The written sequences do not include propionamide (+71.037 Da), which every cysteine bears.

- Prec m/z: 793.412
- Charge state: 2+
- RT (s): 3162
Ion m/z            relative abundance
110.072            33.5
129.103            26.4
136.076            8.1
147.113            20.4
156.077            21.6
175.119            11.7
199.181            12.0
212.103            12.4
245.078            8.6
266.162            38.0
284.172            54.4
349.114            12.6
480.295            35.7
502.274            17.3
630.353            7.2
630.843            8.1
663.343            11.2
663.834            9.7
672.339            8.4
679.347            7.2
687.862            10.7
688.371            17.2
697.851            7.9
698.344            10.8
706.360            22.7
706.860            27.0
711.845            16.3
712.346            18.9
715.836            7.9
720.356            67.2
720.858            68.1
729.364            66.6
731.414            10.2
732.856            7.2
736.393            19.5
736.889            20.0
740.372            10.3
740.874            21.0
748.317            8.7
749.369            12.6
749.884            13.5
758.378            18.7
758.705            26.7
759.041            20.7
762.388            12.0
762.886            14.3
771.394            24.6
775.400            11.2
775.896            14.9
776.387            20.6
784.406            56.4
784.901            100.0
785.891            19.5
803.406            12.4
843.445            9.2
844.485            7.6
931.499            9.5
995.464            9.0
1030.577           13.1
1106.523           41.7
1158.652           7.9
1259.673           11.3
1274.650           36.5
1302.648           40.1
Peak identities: none
Proposed sequence: no peptide assigned

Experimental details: Source species: Homo sapiens. Sample conditions: material: anti-Flag immunoprecipitate from whole-cell lysate; extract: Flag affinity pull-down, SDS-PAGE gel bands. Enzymatic digestion was performed using trypsin. The spectra come from Q Exactive HF, and fragmentation was by HCD.